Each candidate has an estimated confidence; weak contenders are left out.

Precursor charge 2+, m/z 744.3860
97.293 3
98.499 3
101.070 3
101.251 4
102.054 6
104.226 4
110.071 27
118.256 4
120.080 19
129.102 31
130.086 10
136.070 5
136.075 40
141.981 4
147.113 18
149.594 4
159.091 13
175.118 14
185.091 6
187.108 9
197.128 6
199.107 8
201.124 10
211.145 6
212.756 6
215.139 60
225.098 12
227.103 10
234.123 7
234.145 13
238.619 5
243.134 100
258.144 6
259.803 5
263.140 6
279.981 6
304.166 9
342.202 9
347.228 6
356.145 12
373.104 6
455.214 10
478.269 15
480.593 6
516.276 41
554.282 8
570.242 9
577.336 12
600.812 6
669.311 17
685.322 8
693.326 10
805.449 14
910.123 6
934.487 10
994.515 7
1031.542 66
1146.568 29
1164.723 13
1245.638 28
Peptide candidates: {"IEVDPEEVVMISK": "99%"}
Calculated mass: 1486.7589 Da
Peak identities: 102.05 is imm. E, 129.10 is y1-H2O, 130.09 is y1-NH3, 147.11 is y1, 199.11 is int PE-CO, 201.12 is int IS, 215.14 is a2, 227.10 is int PE, 234.15 is y2, 243.13 is b2, 342.20 is b3, 347.23 is y3, 356.15 is int PEE, 455.21 is int PEEV, 478.27 is y4, 516.28 is y9^2, 554.28 is b5, 577.34 is y5, 685.32 is int PEEVVM, 805.45 is y7, 934.49 is y8, 1031.54 is y9, 1146.57 is y10, 1245.64 is y11

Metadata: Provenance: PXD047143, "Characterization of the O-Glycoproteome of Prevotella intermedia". Material from Prevotella intermedia ATCC 25611 = DSM 20706 was analysed. Recorded for this sample: strain: ATCC 25611. Enzyme used for proteolysis: trypsin. Instrument: Orbitrap Fusion Lumos.